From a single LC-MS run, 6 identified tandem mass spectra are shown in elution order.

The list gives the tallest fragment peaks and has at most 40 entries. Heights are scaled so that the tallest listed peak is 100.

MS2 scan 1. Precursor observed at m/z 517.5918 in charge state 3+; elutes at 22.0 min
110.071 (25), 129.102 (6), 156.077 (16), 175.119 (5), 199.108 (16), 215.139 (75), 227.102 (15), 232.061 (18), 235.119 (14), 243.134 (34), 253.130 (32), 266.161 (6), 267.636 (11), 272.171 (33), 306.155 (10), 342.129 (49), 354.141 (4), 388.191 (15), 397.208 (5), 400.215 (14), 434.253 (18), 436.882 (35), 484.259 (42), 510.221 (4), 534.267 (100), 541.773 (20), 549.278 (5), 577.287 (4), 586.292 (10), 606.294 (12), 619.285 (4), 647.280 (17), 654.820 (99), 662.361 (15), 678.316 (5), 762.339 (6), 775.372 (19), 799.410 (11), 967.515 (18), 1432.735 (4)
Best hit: LEPEDPAHKPPSPH
Posterior probability: 99%
Modifications: none; Bonds covered: 9 of 13
Assigned peaks: immonium H = 110.071, y1 = 156.077, internal-EP-CO = 199.108, a2 = 215.139, internal-EP = 227.102, y2-H2O = 235.119, b2 = 243.134, y2 = 253.130, internal-HK = 266.161, y5++ = 267.636, internal-PAH = 306.155, internal-PED = 342.129, y7++ = 400.215, internal-PAHK = 434.253, y12+++ = 436.882, y9++ = 484.259, internal-PEDPA = 510.221, y5 = 534.267, y10++ = 541.773, y11++ = 606.294, internal-PEDPAH = 647.280, y12++ = 654.820, y6 = 662.361, y9 = 967.515

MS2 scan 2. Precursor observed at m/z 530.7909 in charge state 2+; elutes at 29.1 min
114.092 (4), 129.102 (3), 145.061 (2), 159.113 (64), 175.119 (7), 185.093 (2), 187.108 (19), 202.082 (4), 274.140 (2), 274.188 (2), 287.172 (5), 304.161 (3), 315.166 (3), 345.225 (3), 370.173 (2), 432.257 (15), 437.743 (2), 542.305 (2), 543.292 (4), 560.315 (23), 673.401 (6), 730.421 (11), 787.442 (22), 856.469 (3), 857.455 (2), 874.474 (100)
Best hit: SVSGGLQSAVR
Posterior probability: 99%
Modifications: none; Bonds covered: 9 of 10
Assigned peaks: internal-SG = 145.061, a2 = 159.113, y1 = 175.119, b2 = 187.108, internal-SGG = 202.082, b3 = 274.140, y2 = 274.188, internal-SGGL = 315.166, y3 = 345.225, b5-H2O = 370.173, y4 = 432.257, y9++ = 437.743, y5-H2O = 542.305, y5-NH3 = 543.292, y5 = 560.315, y6 = 673.401, y7 = 730.421, y8 = 787.442, y9-H2O = 856.469, y9-NH3 = 857.455, y9 = 874.474

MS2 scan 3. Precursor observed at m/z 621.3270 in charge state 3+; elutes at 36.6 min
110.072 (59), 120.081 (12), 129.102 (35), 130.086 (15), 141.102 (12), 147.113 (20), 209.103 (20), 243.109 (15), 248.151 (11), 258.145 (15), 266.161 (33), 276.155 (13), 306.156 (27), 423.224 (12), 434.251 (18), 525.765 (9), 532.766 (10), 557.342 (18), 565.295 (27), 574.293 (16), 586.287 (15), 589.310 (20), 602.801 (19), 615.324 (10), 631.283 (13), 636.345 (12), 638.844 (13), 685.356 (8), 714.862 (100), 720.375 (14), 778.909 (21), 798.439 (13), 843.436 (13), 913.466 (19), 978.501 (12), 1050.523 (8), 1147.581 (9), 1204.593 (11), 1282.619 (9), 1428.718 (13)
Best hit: PAHKPPSPHDLVYFEK
Posterior probability: 99%
Modifications: none; Bonds covered: 12 of 15
Assigned peaks: immonium H = 110.072, immonium F = 120.081, y1-H2O = 129.102, y1-NH3 = 130.086, a2 = 141.102, y1 = 147.113, internal-AH = 209.103, y2-H2O = 258.145, internal-HK = 266.161, y2 = 276.155, b3 = 306.156, y3 = 423.224, b4 = 434.251, y8++ = 525.765, b10++ = 532.766, y14+++ = 565.295, y9++ = 574.293, y4 = 586.287, b11++ = 589.310, prec-H2O+++ = 615.324, internal-PPSPHD = 631.283, b12++ = 638.844, y5 = 685.356, y12++ = 714.862, b13++ = 720.375, y13++ = 778.909, y6 = 798.439, y7 = 913.466, y8 = 1050.523, y9 = 1147.581, y12 = 1428.718

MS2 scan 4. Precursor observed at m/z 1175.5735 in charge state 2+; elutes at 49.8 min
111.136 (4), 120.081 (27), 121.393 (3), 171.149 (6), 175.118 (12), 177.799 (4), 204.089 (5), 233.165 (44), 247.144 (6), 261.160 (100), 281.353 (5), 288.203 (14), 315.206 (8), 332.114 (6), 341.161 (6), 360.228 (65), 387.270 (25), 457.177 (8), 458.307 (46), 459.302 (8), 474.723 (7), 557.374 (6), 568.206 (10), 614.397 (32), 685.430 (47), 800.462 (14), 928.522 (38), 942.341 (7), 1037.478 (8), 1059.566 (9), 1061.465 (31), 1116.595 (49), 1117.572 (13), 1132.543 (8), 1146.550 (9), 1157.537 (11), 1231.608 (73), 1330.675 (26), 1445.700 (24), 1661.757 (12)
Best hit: IFVVNDSEDVDGMQDAGVAVLR via the M+1 peak
Posterior probability: 90%
Modifications: none; Bonds covered: 18 of 21
Assigned peaks: immonium F = 120.081, y1 = 175.118, a2 = 233.165, internal-FV = 247.144, b2 = 261.160, y2 = 288.203, b3 = 360.228, y3 = 387.270, y4 = 458.307, b4 = 459.302, y5 = 557.374, y6 = 614.397, y7 = 685.430, y8 = 800.462, y9 = 928.522, y10 = 1059.566, y11 = 1116.595, y12 = 1231.608, y13 = 1330.675, y14 = 1445.700, y16 = 1661.757

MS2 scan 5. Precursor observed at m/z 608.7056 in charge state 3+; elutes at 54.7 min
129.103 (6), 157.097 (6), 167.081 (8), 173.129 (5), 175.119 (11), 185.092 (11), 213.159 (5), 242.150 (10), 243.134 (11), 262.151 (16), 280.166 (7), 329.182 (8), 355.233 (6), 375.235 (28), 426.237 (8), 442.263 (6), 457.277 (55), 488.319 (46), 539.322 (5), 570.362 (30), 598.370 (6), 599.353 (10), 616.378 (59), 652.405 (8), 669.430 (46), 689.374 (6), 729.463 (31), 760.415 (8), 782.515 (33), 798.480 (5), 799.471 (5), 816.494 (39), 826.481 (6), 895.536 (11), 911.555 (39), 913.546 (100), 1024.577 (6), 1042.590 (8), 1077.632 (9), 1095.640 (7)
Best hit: KSLQLVLEPSLQLLSR
Posterior probability: 99%
Modifications: none; Bonds covered: 12 of 15
Assigned peaks: internal-PS-CO = 157.097, internal-PS-H2O = 167.081, y1 = 175.119, internal-PS = 185.092, internal-LV = 213.159, internal-LQ = 242.150, internal-LE = 243.134, y2 = 262.151, internal-SLQ = 329.182, internal-LQL = 355.233, y3 = 375.235, internal-PSLQ = 426.237, internal-SLQL = 442.263, b4 = 457.277, y4 = 488.319, b10-H2O++ = 539.322, b5 = 570.362, y5-H2O = 598.370, y5-NH3 = 599.353, y5 = 616.378, b6-NH3 = 652.405, b6 = 669.430, y6 = 729.463, b7 = 782.515, y7-H2O = 798.480, y7-NH3 = 799.471, y7 = 816.494, y8-H2O = 895.536, b8 = 911.555, y8 = 913.546, y9-H2O = 1024.577, y9 = 1042.590, b10-H2O = 1077.632, b10 = 1095.640

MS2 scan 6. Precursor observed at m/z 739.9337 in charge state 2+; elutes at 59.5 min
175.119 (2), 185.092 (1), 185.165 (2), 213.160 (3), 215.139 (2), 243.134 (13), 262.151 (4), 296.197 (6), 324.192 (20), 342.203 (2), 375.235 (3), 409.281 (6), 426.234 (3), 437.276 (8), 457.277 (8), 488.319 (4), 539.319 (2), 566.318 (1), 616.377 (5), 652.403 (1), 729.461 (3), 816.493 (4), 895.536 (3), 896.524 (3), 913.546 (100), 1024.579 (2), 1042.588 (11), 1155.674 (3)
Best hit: [Gln->pyro-Glu]-QLVLEPSLQLLSR
Posterior probability: 99%
Modifications: cyclisation to pyroglutamate on the N-terminus; Bonds covered: 10 of 12
Assigned peaks: y1 = 175.119, internal-PS = 185.092, internal-LV-CO = 185.165, internal-LV = 213.160, internal-LE-CO = 215.139, internal-LE = 243.134, y2 = 262.151, a3 = 296.197, b3 = 324.192, internal-VLE = 342.203, y3 = 375.235, a4 = 409.281, internal-PSLQ = 426.234, b4 = 437.276, y8++ = 457.277, y4 = 488.319, internal-PSLQL = 539.319, b5 = 566.318, y5 = 616.377, internal-PSLQLL = 652.403, y6 = 729.461, y7 = 816.493, y8-H2O = 895.536, y8-NH3 = 896.524, y8 = 913.546, y9-H2O = 1024.579, y9 = 1042.588, y10 = 1155.674

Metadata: The sample under study is from Homo sapiens. For these spectra the fragmentation method was HCD.